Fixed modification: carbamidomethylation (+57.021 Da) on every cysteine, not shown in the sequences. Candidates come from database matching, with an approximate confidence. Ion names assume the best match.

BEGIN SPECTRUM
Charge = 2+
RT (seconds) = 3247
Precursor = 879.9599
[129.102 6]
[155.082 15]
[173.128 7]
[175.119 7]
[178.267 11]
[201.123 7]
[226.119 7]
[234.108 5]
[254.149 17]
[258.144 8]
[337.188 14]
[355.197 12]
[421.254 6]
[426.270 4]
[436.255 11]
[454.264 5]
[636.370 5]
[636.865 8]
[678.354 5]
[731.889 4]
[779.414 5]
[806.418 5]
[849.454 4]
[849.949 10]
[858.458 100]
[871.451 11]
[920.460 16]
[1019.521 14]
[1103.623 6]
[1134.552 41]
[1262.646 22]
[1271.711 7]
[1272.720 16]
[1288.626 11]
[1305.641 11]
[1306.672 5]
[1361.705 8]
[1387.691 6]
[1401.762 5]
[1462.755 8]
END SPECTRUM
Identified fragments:
175.12	y_1
421.25	y_3
678.35	y_5
806.42	y_6
920.46	y_7
1019.52	y_8
1134.55	y_9
1305.64	y_10
155.08	b_2
254.15	b_3
355.20	b_4
454.26	b_5
1288.63	y_10-NH3
1387.69	y_11-NH3
337.19	b_4-H2O
436.26	b_5-H2O
426.27	a_5
871.45	precursor-NH3^2
173.13	internal-VT-CO
201.12	internal-VT
258.14	internal-GVT
Proposed peptides:
1. PGVTVK[Carbamyl]DVNQQEFVR, good
PTMs: carbamylation on K6 | Calculated mass: 1757.9060 Da | Precursor mass error: -0.5 ppm | Explained intensity: 49% | Bonds covered: 11 of 14 | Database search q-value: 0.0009 | Source protein: Small ribosomal subunit protein eS19 (Rps19, Q9CZX8) | Residues: 2-16 | Species: Mus musculus | Observed mass: 1757.905 Da | Order not shown by the fragments: P1-G2, Q11-E12, F13-V14

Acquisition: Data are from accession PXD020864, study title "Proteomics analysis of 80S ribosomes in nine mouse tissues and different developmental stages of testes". This sample is of Mus musculus origin. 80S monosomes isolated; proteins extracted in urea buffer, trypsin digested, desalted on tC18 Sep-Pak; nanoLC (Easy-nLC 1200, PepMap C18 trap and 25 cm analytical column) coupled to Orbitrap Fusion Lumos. The sample: material: kidney; time: adult; extract: 80S ribosome (monosome) proteins. Proteolysis was carried out with trypsin. Tandem mass spectra were obtained on Orbitrap Fusion Lumos by means of HCD fragmentation.